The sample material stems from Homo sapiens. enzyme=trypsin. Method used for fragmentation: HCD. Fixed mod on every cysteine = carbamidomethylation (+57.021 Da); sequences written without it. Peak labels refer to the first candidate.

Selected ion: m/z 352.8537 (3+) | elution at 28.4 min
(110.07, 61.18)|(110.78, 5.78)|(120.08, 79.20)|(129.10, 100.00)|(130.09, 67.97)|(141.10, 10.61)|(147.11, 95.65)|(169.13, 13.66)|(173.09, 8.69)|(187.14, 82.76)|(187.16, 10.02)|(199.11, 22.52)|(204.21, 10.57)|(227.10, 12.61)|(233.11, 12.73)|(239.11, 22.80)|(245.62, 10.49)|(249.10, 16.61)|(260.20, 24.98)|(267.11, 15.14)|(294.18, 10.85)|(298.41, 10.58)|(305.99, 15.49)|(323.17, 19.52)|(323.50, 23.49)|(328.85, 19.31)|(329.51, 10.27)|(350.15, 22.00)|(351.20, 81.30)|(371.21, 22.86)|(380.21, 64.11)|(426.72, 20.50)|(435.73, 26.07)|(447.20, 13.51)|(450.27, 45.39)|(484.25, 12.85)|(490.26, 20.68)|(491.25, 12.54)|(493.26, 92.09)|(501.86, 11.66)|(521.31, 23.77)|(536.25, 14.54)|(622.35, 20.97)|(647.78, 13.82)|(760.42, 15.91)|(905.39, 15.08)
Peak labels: 110.07 immonium H, 120.08 immonium F, 129.10 y1-H2O, 130.09 y1-NH3, 141.10 a2, 147.11 y1, 173.09 internal-TA, 199.11 internal-PQ(+0.98)-CO, 227.10 internal-PQ(+0.98), 239.11 internal-HT, 267.11 internal-Q(+0.98)H, 294.18 y2, 351.20 y3, 371.21 y7-H2O^2, 380.21 y7^2, 435.73 y8-H2O^2, 450.27 y4, 484.25 y9-H2O^2, 493.26 y9^2, 521.31 y5, 536.25 b5, 622.35 y6
Likeliest peptide: APQ(+0.98)HTAVGFK [99%]
Molecular formula: C48H73N13O14 | Precursor error: -0.7 ppm | Explained intensity: 68% | Bonds covered: 8 of 9 | Species: Homo sapiens | Residues whose order the peaks leave open: P2-Q3